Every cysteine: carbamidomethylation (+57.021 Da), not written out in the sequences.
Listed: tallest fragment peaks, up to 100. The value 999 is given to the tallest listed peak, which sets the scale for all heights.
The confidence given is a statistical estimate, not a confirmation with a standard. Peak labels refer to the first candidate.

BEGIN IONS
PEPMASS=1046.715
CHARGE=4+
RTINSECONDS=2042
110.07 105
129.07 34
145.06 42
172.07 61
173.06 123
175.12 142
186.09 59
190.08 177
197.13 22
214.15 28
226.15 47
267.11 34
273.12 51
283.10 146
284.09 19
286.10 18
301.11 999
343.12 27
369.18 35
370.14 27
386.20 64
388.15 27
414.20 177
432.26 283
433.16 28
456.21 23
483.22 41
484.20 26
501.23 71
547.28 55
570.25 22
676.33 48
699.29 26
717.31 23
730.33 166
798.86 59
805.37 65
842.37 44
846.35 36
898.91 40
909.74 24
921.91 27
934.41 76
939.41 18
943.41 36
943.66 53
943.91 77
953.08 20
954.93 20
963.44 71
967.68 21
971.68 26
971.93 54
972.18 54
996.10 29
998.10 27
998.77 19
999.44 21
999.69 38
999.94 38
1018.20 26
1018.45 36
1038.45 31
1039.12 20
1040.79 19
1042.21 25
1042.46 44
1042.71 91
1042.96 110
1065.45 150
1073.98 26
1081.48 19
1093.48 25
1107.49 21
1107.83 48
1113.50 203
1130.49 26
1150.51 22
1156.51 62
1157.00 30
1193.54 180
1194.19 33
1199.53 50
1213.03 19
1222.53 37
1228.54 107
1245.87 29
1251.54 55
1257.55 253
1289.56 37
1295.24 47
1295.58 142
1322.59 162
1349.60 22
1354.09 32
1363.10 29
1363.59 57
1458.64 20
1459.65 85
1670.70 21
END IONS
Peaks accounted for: 175.12 [y1+]; 432.26 [y3+]; 547.28 [y4+]; 676.33 [y5+]; 805.37 [y6+]; 934.41 [y7+]; 1065.45 [y8+]; 1193.54 [y9+]; 1322.59 [y10+]; 1459.65 [y11+]; 730.33 [y11++]; 798.86 [y12++]; 842.37 [y13++]; 898.91 [y14++]; 963.44 [y15++]; 1157.00 [y19++]; 909.74 [y22+++]; 1038.45 [y25+++]; 1113.50 [y27+++]; 1156.51 [y28+++]; 1199.53 [y29+++]; 1228.54 [y30+++]; 1257.55 [y31+++]; 1295.24 [y32+++]; 971.68 [y32++++]; 173.06 [b2+]; 301.11 [b3+]; 414.20 [b4+]; 501.23 [b5+]; 717.31 [b7+]; 846.35 [b8+]; 1363.10 [b24++]; 954.93 [y15-NH3++]; 283.10 [b3-H2O+]; 284.09 [b3-NH3+]; 483.22 [b5-H2O+]; 484.20 [b5-NH3+]; 570.25 [b6-H2O+]; 699.29 [b7-H2O+]; 1354.09 [b24-H2O++]; 145.06 [a2+]; 273.12 [a3+]; 386.20 [a4+]; 1042.21 [prec-H2O++++]; 1042.46 [prec-NH3++++]; 186.09 [internal GQ]; 226.15 [internal PK]; 267.11 [internal HE]; 388.15 [internal QGSD]; 433.16 [internal SSEE]; 110.07 [imm H]; 971.93 [y32++++ M+1]; 972.18 [y32++++ M+2]; 1042.71 [prec-NH3++++ M+1]; 1042.96 [prec-NH3++++ M+2]; 1295.58 [y32+++ M+1]; 1363.59 [b24++ M+1]
Possible sequences: {"N(deam)GQISSEEPKQEEEREQGSDEISHHEKMEEEDKER": "90%", "NGQ(deam)ISSEEPKQEEEREQGSDEISHHEKMEEEDKER": "10%"}
Same sequence; the site is what is uncertain.
Formula: C167H263N51O73S; Share of listed intensity explained: 79%; Source protein: Caldesmon (CALD1, Q05682); Position in protein: 230-264; Taxon: Homo sapiens; Residues the ladder does not order: N1-G2, P9-K10, Q11-E13, E14-E16, Q17-D20, K33-E34

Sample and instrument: Sample organism: Homo sapiens. The proteins underwent trypsin digestion. Frag. method: HCD.